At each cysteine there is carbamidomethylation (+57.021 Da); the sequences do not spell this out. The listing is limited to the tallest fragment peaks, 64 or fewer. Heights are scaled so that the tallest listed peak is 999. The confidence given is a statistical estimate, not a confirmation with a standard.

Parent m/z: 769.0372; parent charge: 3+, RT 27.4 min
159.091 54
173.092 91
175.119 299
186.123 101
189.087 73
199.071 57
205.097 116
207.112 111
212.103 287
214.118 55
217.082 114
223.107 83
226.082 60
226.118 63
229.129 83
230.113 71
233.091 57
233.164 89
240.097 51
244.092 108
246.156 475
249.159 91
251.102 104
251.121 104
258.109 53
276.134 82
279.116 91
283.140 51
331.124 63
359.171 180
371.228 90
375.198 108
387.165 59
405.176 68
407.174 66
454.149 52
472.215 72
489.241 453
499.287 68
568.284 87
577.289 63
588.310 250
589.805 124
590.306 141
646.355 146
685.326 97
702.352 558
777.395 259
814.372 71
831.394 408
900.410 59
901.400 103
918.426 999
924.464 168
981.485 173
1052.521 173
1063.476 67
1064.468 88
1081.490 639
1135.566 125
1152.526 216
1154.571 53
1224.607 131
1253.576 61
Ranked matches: {"KLEQFMFGATAYSENVNEAR": "99%"}
Modified residues: none
Monoisotopic mass: 2304.0845 Da
Mass error: +2.3 ppm
Share of listed intensity explained: 90%
Bond coverage: 17 of 19
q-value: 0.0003
Precursor neutral mass: 2304.090 Da
Fragment ions: internal AT at 173.092; y1 at 175.119; internal NV-CO at 186.123; internal SE-CO at 189.087; internal SE-H2O at 199.071; internal FG at 205.097; internal GAT-H2O at 212.103; internal NV at 214.118; internal SE at 217.082; internal YS-CO at 223.107; internal EN-H2O at 226.082; y2-NH3 at 229.129; internal GAT at 230.113; internal YS-H2O at 233.091; internal EQ-H2O at 240.097; internal EN at 244.092; y2 at 246.156; internal YS at 251.102; internal FM-CO at 251.121; internal EQ at 258.109; internal QF at 276.134; internal FM at 279.116; internal SEN at 331.124; b3 at 371.228; y3 at 375.198; internal EQF-H2O at 387.165; internal EQF at 405.176; internal QFM at 407.174; y4-NH3 at 472.215; y4 at 489.241; b4 at 499.287; b10-H2O++ at 568.284; b10++ at 577.289; y5 at 588.310; b5 at 646.355; y6-NH3 at 685.326; y6 at 702.352; b6 at 777.395; y7-NH3 at 814.372; y7 at 831.394; y8-H2O at 900.410; y8-NH3 at 901.400; y8 at 918.426; b7 at 924.464; b8 at 981.485; b9 at 1052.521; y9-H2O at 1063.476; y9-NH3 at 1064.468; y9 at 1081.490; b10-H2O at 1135.566; y10 at 1152.526; b11 at 1224.607; y11 at 1253.576

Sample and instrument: Proteolysis: trypsin. Peptides were fragmented with HCD and the spectra were recorded on Q Exactive.